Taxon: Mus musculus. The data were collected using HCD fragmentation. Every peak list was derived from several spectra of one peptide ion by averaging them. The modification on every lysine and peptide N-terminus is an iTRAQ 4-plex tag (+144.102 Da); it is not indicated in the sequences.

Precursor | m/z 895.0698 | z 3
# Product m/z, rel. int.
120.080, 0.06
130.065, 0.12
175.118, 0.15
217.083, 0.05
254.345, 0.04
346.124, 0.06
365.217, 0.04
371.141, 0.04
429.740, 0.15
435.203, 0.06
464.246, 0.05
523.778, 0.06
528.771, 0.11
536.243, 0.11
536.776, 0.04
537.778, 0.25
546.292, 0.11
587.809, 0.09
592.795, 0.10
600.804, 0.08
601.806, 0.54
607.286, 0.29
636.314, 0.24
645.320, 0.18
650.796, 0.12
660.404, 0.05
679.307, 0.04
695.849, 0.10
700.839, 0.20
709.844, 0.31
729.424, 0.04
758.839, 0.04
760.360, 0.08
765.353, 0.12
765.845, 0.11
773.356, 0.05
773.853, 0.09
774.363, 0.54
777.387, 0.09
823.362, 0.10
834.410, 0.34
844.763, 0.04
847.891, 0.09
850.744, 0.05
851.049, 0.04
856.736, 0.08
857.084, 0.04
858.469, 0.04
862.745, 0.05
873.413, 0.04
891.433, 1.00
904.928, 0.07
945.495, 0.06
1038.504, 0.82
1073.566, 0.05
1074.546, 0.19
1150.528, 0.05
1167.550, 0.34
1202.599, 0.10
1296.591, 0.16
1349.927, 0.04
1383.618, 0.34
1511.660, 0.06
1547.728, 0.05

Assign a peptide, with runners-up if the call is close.
KGWS(+79.97)ESEQSEEFGGGIATMER [98%]

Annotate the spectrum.
120.080: F immonium
175.118: y1
217.083: int ES
346.124: int ESE
365.217: b4-H3PO4++
429.740: b5-H3PO4++
435.203: y3
536.243: y4
537.778: b7-H3PO4++
601.806: b8-H3PO4++
607.286: y5
645.320: b9-H3PO4++
650.796: b8++
660.404: b3
709.844: b10-H3PO4++
729.424: b4-H3PO4
758.839: b10++
760.360: y7-NH3
774.363: b11-H3PO4++
777.387: y7
823.362: b11++
834.410: y8
847.891: b12-H3PO4++
858.469: b5-H3PO4
873.413: y9-H2O
891.433: y9
904.928: b14-H3PO4++
945.495: b6-H3PO4
1038.504: y10
1074.546: b7-H3PO4
1150.528: y11-NH3
1167.550: y11
1202.599: b8-H3PO4
1296.591: y12
1383.618: y13
1511.660: y14
1547.728: b11-H3PO4

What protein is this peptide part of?
LIM domain and actin-binding protein 1 (Lima1, Q9ERG0), residues 612 to 632.

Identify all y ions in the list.
y1, y3, y4, y5, y7, y8, y9, y10, y11, y12, y13 and y14.

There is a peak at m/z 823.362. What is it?
For m/z 823.362, the assignment is b11++: the first 11 residues (KGWSESEQSEE), charge 2+.

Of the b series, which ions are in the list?
b3, b8, b10 and b11.